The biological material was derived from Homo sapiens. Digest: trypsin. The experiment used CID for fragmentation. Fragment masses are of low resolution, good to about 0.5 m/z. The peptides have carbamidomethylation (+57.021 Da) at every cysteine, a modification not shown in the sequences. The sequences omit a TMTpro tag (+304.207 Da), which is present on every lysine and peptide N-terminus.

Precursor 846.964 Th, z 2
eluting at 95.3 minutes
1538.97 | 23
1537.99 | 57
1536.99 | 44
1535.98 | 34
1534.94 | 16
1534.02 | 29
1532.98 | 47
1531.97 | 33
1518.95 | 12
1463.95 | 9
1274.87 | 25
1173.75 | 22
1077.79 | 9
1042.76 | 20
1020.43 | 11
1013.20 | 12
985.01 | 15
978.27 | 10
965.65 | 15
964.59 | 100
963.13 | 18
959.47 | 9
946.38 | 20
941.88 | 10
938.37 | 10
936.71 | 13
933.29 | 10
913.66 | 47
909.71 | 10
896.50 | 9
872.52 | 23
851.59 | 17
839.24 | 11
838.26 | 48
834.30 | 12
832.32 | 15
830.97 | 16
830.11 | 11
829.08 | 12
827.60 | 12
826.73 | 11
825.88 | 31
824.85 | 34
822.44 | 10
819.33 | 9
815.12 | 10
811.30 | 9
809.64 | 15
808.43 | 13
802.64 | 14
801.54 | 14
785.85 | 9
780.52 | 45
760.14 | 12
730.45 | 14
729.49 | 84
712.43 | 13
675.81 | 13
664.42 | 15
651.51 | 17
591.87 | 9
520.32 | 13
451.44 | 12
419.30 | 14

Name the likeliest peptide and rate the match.
NTMEALPACLLR 99%

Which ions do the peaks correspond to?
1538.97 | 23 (?)
1537.99 | 57 (?)
1536.99 | 44 (?)
1535.98 | 34 (?)
1534.94 | 16 (?)
1534.02 | 29 (?)
1532.98 | 47 (?)
1531.97 | 33 (?)
1518.95 | 12 (b11)
1463.95 | 9 (?)
1274.87 | 25 (y11)
1173.75 | 22 (y10)
1077.79 | 9 (?)
1042.76 | 20 (y9)
1020.43 | 11 (?)
1013.20 | 12 (?)
985.01 | 15 (?)
978.27 | 10 (?)
965.65 | 15 (b6 isotope)
964.59 | 100 (b6)
963.13 | 18 (?)
959.47 | 9 (?)
946.38 | 20 (?)
941.88 | 10 (?)
938.37 | 10 (?)
936.71 | 13 (?)
933.29 | 10 (?)
913.66 | 47 (y8)
909.71 | 10 (?)
896.50 | 9 (?)
872.52 | 23 (?)
851.59 | 17 (b5)
839.24 | 11 (?)
838.26 | 48 (parent-H2O 2+)
834.30 | 12 (?)
832.32 | 15 (?)
830.97 | 16 (?)
830.11 | 11 (?)
829.08 | 12 (?)
827.60 | 12 (?)
826.73 | 11 (?)
825.88 | 31 (?)
824.85 | 34 (?)
822.44 | 10 (?)
819.33 | 9 (?)
815.12 | 10 (?)
811.30 | 9 (?)
809.64 | 15 (?)
808.43 | 13 (?)
802.64 | 14 (?)
801.54 | 14 (?)
785.85 | 9 (?)
780.52 | 45 (b4)
760.14 | 12 (?)
730.45 | 14 (y6 isotope)
729.49 | 84 (y6)
712.43 | 13 (?)
675.81 | 13 (?)
664.42 | 15 (?)
651.51 | 17 (b3)
591.87 | 9 (?)
520.32 | 13 (b2)
451.44 | 12 (?)
419.30 | 14 (b1)

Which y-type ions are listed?
y6, y8, y9, y10 and y11.

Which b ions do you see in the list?
b1, b2, b3, b4, b5, b6 and b11.

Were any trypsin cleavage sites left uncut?
None present.